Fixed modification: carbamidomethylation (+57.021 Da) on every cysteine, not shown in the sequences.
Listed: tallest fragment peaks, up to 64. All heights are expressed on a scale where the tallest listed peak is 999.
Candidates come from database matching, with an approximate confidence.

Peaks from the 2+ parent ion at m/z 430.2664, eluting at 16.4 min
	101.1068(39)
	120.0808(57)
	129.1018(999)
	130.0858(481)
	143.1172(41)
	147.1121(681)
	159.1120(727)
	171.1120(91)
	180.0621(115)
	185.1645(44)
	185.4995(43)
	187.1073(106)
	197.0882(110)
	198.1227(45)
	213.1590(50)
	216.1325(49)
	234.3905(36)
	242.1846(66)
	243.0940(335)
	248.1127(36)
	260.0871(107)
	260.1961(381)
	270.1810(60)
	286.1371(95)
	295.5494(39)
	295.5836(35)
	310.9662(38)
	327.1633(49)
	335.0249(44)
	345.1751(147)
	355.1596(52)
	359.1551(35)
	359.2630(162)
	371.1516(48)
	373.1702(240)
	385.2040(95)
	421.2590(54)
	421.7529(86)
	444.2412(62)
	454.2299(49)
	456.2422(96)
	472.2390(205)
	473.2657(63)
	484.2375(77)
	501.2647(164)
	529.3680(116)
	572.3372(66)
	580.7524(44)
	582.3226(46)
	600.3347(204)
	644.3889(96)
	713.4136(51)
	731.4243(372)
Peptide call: KSDGIVIK
Estimated probability: 99%
PTMs: none
Formula: C38H70N10O12
Error: +0.9 ppm
Share of listed intensity explained: 68%
Bonds covered: 6 of 7
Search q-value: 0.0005
Measured neutral mass: 858.518 Da
Explained peaks:
147.1121,y1
260.1961,y2
359.2630,y3
529.3680,y5
644.3889,y6
731.4243,y7
216.1325,b2
501.2647,b5
600.3347,b6
713.4136,b7
129.1018,y1-H2O
130.0858,y1-NH3
242.1846,y2-H2O
198.1227,b2-H2O
371.1516,b4-NH3
484.2375,b5-NH3
582.3226,b6-H2O
101.1068,a1
473.2657,a5
572.3372,a6
421.2590,p-H2O(2+)
421.7529,p-NH3(2+)
143.1172,internal GI-CO
171.1120,internal GI
185.1645,internal IV-CO
213.1590,internal IV
260.0871,internal SDG
270.1810,internal GIV
286.1371,internal DGI
373.1702,internal SDGI
385.2040,internal DGIV

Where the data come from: Digestion: trypsin. Peptides were fragmented with HCD and the spectra were recorded on Q Exactive.